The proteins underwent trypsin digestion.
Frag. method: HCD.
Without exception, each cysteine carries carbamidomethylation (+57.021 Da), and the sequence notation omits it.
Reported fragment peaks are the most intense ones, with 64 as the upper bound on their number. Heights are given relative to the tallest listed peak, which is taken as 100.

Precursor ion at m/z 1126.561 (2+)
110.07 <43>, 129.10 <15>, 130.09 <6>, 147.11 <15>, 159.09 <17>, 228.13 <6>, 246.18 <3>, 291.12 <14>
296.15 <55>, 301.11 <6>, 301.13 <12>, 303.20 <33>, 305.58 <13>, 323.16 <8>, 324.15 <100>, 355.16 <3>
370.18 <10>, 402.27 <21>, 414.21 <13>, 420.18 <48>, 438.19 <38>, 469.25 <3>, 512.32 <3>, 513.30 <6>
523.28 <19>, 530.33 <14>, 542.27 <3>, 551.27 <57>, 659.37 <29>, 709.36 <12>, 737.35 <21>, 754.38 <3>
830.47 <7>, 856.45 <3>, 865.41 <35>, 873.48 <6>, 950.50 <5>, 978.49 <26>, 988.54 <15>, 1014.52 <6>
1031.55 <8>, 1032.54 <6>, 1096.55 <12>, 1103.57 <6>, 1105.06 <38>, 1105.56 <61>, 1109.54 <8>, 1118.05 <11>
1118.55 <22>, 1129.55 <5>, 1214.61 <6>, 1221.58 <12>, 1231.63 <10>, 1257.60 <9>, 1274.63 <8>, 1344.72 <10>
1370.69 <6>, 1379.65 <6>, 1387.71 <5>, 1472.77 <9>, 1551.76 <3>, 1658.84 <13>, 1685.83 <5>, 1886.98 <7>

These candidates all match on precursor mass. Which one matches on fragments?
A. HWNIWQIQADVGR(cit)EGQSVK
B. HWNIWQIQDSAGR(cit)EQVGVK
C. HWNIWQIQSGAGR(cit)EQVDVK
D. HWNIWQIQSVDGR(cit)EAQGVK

Answer: B
The matched b and y ions number 10 for A, 18 for B, 10 for C and 11 for D.

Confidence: probable
Annotated peaks: 324.15 (b2), 551.27 (b4), 296.15 (a2), 420.18 (b3-H2O), 110.07 (immonium H), 438.19 (b3), 865.41 (b6), 303.20 (y3), 659.37 (y6), 978.49 (b7), 1118.55 (p-NH3++ iso1), 402.27 (y4), 737.35 (b5), 523.28 (a4), 159.09 (immonium W), 147.11 (y1), 129.10 (y1-H2O), 530.33 (y5), 414.21 (internal WNI), 301.13 (internal WN), 1221.58 (b9), 709.36 (a5), 1118.05 (p-NH3++), 1257.60 (y12-NH3), 1274.63 (y12), 1031.55 (y10), 513.30 (y5-NH3), 873.48 (y8), 130.09 (y1-NH3), 1370.69 (y13-NH3), 1014.52 (y10-NH3), 1032.54 (y10 iso1), 1379.65 (b11), 228.13 (internal NI), 950.50 (a7), 1129.55 (y11-NH3), 1387.71 (y13), 246.18 (y2), 542.27 (internal NIWQ), 856.45 (y8-NH3)